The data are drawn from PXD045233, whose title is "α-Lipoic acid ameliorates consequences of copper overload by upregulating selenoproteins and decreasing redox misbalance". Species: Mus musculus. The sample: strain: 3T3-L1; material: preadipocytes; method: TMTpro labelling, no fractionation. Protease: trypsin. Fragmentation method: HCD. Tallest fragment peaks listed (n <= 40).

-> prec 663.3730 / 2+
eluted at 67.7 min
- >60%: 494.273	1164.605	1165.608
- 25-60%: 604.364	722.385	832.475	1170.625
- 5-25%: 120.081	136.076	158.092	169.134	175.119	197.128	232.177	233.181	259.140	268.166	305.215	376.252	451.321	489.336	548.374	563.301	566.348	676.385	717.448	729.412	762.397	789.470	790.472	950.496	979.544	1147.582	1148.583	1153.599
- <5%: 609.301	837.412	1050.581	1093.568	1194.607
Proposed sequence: (tmtpro)-ALDIDFATR
Estimated confidence: 99%
Could also be: none found
Molecular formula: C53[13C]7H97N13[15N]2O18
Calculated mass: 1324.7312 Da
Matched intensity: 43%
Organism: Mus musculus
Observed mass: 1324.731 Da
Order not shown by the fragments: none
Fragment annotation:
120.081,imm(F)
158.092,y1-17
175.119,y1
259.140,y2-17
305.215,tag ion
376.252,b1
489.336,b2
494.273,y4
604.364,b3
609.301,y5
717.448,b4
722.385,y6
832.475,b5
837.412,y7
950.496,y8
979.544,b6
1050.581,b7